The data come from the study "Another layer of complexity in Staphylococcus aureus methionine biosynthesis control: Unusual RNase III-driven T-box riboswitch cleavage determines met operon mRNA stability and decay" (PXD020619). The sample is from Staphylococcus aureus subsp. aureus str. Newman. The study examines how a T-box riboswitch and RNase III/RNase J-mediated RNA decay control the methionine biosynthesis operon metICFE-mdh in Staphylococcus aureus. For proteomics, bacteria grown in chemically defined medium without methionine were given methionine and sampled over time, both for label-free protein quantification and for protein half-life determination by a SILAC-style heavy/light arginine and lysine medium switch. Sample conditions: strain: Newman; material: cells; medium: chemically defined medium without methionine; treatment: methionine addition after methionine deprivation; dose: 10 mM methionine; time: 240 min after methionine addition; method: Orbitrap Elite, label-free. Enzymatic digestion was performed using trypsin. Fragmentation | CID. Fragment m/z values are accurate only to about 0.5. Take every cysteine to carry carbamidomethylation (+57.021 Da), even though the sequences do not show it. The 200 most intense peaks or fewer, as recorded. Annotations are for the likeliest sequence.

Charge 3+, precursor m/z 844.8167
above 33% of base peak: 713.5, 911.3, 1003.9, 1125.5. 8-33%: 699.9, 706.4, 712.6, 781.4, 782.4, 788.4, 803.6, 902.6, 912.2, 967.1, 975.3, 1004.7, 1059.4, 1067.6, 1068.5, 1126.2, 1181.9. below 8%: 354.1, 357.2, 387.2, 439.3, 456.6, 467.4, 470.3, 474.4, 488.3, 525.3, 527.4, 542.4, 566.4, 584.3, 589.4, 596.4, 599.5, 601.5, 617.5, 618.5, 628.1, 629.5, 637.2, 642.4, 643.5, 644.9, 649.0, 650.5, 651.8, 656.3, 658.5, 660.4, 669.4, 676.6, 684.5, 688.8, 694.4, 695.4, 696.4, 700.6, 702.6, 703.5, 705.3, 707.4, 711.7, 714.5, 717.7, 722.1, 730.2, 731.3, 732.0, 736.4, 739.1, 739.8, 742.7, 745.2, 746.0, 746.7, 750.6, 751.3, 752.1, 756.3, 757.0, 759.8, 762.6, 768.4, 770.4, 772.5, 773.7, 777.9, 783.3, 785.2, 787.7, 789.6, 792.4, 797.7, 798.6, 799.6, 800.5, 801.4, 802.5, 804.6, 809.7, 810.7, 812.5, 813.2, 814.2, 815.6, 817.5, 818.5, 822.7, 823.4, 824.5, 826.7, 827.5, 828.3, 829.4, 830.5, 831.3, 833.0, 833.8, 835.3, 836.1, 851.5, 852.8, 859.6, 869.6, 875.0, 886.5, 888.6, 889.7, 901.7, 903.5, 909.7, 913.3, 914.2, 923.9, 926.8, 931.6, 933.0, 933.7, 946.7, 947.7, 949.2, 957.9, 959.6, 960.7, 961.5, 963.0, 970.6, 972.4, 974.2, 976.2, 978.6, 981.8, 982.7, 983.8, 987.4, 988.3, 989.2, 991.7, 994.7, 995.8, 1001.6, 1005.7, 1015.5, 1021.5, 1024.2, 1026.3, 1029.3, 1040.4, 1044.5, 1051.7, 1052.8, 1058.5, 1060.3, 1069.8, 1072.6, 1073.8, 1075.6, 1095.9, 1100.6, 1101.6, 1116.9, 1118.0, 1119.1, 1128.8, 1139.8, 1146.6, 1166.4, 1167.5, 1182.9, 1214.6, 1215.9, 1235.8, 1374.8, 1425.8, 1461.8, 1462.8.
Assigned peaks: 911.3 = y16++, 1003.9 = y18++, 1125.5 = y20++, 713.5 = y6, 788.4 = y21+++, 1067.6 = y19++, 975.3 = y17++, 1181.9 = y21++, 706.4 = y19-H2O+++ or y19-NH3+++, 699.9 = y12++, 781.4 = a8 or b22-NH3+++, 770.4 = y7, 714.5 = y6 M+1, 527.4 = b5, 1021.5 = b10, 1235.8 = y11
Peptide: GIIDQGQPVLIYHTNLGSKPLLR (99%)
PTMs: none
Calculated monoisotopic mass: 2531.4224 Da
Precursor mass error: +2.3 ppm
Source protein: Uncharacterized protein (NWMN_2335, A0A0H3KAC0)
Position in protein: 104-126
Neutral mass: 2531.428 Da
Stretches of unproven order: G1-I2, P8-L10, H13-L16, S18-R23